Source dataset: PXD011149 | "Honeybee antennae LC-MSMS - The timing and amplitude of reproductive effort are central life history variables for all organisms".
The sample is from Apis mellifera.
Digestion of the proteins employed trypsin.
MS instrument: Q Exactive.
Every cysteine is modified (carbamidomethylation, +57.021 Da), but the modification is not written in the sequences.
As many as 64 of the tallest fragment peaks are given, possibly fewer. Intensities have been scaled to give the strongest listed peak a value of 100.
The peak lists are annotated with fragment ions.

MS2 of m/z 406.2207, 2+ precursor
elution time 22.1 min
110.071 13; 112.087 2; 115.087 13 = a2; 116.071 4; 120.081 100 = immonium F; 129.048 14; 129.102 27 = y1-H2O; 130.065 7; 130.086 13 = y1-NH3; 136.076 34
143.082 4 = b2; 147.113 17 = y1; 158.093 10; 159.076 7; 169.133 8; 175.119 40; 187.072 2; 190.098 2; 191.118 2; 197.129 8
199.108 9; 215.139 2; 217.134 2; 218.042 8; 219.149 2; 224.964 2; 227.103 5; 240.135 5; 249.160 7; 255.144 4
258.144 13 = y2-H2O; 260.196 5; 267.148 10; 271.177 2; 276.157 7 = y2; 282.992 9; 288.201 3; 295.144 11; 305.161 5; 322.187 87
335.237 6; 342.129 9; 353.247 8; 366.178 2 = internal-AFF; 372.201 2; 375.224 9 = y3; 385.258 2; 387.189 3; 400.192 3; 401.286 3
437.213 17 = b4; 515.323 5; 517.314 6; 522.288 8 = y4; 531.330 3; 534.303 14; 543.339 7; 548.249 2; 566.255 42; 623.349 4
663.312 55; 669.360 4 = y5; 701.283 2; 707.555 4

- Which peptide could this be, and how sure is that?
  AAFFVEK
ID confidence: 0.98

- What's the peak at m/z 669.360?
  At m/z 669.360 the ion is y5, which denotes the last 5 residues (FFVEK), charge 1+.

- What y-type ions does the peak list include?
  y1, y2, y3, y4 and y5.

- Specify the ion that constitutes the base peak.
  At m/z 120.081 the ion is immonium F, which denotes the immonium ion of phenylalanine.